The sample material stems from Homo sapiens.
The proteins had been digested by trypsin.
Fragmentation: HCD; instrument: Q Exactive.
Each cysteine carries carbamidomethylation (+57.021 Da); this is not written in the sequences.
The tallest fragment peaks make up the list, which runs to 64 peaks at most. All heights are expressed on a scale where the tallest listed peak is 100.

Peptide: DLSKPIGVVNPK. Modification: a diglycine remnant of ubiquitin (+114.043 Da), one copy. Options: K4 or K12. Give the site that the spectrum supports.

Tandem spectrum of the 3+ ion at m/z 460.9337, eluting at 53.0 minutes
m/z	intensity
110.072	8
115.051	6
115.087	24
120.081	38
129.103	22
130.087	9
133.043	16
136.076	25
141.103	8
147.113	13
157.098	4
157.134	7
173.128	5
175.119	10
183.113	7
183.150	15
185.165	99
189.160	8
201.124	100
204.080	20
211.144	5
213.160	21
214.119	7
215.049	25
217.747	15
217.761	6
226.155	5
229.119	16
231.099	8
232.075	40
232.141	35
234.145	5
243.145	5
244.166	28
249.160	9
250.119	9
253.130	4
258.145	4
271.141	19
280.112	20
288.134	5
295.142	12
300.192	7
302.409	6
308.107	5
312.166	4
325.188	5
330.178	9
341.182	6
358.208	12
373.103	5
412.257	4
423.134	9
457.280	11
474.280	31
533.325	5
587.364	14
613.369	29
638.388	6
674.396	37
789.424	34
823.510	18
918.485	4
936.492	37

The modified residue is K4: DLSK[GG]PIGVVNPK. Evidence: y2+ at 244.166, y6+ at 613.369 and y8+ at 823.510. Fits K4. Does not fit K12.

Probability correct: 0.99
Fragment ions: 129.103 = y1-H2O+ | 130.087 = y1-NH3+ | 147.113 = y1+ | 201.124 = a2+ | 226.155 = y2-H2O+ | 229.119 = b2+ | 244.166 = y2+ | 341.182 = y3-NH3+ | 358.208 = y3+ | 412.257 = y8++ | 457.280 = y4+ | 533.325 = y9++ | 613.369 = y6+ | 823.510 = y8+